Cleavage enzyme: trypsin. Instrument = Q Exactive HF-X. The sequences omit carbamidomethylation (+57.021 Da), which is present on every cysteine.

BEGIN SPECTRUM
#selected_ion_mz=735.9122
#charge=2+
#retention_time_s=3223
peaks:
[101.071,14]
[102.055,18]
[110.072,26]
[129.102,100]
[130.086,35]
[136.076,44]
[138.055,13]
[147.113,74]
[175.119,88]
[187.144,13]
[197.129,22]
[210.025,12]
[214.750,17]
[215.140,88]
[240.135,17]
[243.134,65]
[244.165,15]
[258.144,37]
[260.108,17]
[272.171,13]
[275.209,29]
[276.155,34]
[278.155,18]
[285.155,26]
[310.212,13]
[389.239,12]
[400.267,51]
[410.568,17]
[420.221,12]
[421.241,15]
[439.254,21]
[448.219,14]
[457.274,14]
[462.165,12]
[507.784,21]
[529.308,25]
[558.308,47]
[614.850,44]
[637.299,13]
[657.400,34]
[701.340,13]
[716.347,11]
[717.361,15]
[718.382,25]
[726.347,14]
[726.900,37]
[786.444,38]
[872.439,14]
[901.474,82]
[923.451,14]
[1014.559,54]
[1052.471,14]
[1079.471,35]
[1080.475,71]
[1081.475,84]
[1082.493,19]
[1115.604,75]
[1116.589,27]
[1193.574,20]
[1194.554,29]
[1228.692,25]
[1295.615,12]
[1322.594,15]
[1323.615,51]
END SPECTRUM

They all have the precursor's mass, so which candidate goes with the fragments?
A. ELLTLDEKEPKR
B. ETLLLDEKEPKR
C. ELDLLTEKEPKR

ELLTLDEKEPKR, labeled A. The number of matched b and y ions is 13 for A, 9 for B and 8 for C.

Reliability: 99%
Peak identities:
ion	m/z
y1+	175.119
a2+	215.140
y7+	901.474
y9+	1115.604
b2+	243.134
y8+	1014.559
y3+	400.267
y9++	558.308
y10++	614.850
y6+	786.444
precursor-H2O++	726.900
internal EK	258.144
y5+	657.400
y10+	1228.692
y4+	529.308
b4-H2O+	439.254
y8++	507.784
a1+	102.055
internal EK-H2O	240.135